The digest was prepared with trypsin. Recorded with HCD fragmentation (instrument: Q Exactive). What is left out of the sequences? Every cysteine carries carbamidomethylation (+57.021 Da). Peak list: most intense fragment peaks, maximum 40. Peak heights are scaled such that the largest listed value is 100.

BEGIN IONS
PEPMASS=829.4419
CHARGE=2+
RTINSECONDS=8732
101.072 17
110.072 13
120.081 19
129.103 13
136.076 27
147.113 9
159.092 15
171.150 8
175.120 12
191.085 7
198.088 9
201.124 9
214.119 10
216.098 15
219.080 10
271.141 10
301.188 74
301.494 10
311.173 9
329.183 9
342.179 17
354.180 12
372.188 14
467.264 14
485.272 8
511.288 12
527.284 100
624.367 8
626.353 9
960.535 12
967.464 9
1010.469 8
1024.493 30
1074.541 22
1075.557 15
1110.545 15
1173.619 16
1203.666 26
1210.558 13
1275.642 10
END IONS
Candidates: no confident match